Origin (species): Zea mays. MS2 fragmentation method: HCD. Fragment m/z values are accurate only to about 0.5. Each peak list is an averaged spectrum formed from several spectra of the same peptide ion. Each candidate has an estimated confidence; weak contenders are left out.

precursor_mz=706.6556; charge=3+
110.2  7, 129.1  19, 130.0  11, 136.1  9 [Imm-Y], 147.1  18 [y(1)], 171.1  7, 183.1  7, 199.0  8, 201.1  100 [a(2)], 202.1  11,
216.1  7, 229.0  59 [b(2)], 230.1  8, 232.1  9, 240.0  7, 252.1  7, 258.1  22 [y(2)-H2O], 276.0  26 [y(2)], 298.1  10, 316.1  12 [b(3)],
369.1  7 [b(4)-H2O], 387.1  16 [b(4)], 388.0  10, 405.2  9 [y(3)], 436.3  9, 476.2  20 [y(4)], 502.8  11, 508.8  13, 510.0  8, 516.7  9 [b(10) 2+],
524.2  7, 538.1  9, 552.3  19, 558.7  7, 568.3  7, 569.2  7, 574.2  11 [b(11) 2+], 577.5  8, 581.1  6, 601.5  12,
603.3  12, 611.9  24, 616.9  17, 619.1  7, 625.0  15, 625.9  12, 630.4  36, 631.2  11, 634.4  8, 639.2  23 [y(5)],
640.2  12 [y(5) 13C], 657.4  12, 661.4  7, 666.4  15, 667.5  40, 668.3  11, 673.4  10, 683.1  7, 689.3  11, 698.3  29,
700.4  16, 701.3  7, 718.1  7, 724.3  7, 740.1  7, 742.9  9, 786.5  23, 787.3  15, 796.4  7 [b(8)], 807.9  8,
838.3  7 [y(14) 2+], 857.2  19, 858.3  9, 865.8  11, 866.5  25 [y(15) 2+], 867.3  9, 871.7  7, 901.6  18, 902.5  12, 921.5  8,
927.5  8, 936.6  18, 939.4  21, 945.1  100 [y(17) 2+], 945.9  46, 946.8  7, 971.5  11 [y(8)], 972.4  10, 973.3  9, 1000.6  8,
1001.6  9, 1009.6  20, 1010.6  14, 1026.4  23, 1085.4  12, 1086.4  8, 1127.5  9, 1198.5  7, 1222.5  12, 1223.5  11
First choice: VESAGTHNVHN[Deamidated]NAFYAEEK
Certainty: 65%
Alternative assignments: VESAGTHNVHNN[Deamidated]AFYAEEK (20%); VESAGTHN[Deamidated]VHNNAFYAEEK (15%)
The peaks do not settle the modification site.